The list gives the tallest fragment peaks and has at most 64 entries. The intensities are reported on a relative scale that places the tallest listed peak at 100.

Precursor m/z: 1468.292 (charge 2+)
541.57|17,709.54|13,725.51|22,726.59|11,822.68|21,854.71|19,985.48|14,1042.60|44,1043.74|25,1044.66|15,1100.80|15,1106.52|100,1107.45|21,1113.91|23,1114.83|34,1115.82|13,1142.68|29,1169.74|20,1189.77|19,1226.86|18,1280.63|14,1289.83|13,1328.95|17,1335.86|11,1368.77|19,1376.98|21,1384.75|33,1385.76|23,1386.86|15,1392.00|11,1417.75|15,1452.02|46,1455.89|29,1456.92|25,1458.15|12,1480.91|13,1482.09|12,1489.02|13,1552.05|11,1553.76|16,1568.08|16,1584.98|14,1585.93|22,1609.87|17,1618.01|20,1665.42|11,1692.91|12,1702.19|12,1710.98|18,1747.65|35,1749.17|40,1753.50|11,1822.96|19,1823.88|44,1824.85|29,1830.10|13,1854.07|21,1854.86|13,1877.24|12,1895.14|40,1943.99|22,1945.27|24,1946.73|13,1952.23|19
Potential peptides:
* AILDQLAPNGPVYQAGTLAGNPLAMAAGLK (probable)
Modified residues: none
Monoisotopic mass: 2934.5637 Da
Matched intensity: 37%
Measured neutral mass: 2934.569 Da
Residues whose order the peaks leave open: A1-Q5, L6-A7, N9-V12, Y13-Q14, G16-T17, N21-K30
Peak annotations:
| m/z | ion |
|---|---|
| 541.57 | b5 |
| 725.51 | b7 |
| 726.59 | b7 isotope |
| 822.68 | b8 |
| 985.48 | y10 |
| 1042.60 | y11 |
| 1043.74 | y11 isotope |
| 1106.52 | y23^2 |
| 1113.91 | y12 |
| 1189.77 | b12 |
| 1226.86 | y13 |
| 1335.86 | b13-NH3 |
| 1384.75 | y15 |
| 1385.76 | y15 isotope |
| 1455.89 | y16 |
| 1456.92 | y16 isotope |
| 1480.91 | b14 |
| 1482.09 | b14 isotope |
| 1552.05 | b15 |
| 1692.91 | b17-NH3 |
| 1822.96 | b18 |

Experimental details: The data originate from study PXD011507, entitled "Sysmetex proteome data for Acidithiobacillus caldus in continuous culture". This sample is of Acidithiobacillus caldus origin. Reference proteome of the acidophilic sulfur-oxidising bacterium Acidithiobacillus caldus grown axenically in continuous culture, part of a biomining project studying planktonic and biofilm cells of single and mixed acidophile cultures on chalcopyrite. Experimental condition: strain: DSM 8584; genome: GCF_000175575.2; setting: axenic continuous culture, 38 °C; medium: Mackintosh basal salt medium with 5 mM potassium tetrathionate, pH 2.0. Digested with trypsin. Recorded with CID fragmentation (instrument: LTQ Orbitrap Elite). The fragment scans are low resolution (about ±0.5 m/z).